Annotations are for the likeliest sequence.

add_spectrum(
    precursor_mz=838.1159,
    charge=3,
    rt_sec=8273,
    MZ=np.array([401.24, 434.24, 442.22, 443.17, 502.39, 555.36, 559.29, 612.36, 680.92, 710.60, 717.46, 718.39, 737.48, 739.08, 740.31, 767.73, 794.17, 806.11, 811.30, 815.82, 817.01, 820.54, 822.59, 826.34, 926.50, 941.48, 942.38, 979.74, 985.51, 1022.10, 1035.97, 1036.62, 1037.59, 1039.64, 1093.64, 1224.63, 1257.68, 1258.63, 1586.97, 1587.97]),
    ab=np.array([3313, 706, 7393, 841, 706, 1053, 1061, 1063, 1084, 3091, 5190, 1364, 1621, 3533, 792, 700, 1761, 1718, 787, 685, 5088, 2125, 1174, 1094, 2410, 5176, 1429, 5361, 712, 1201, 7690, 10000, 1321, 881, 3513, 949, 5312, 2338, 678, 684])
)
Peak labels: 442.22 = y4, 555.36 = y5 +I, 612.36 = y6 +G, 926.50 = y9 +GEQ, 1039.64 = y10 +I, 710.60 = y14++, 739.08 = y15++ +G, 502.39 = b3 +[TMT6plex]-GSQ, 559.29 = b4 +G, 826.34 = b7 +PP[Oxidation]G, 1036.62 = b9 +PI, 1093.64 = b10 +G, 680.92 = b13++ +PP[Oxidation]G, 737.48 = b14++ +L, 1586.97 = b15 +I, 794.17 = b15++, 822.59 = b16++ +G, 979.74 = b19++ +EQG, 1035.97 = b20++ +I, 443.17 = y4 13C, 1037.59 = b9 13C, 1587.97 = b15 13C
Call: [TMT6plex]-GSQGPP[Oxidation]GPIGPP[Oxidation]GLIGEQGIP[Oxidation]GPR (long shot, 30%)

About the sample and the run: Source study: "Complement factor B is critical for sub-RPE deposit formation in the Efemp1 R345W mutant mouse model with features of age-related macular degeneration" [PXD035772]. The sample comes from Mus musculus. Digestion enzyme: trypsin. Acquired on Orbitrap Fusion Lumos with CID. Fragment m/z values are accurate only to about 0.5.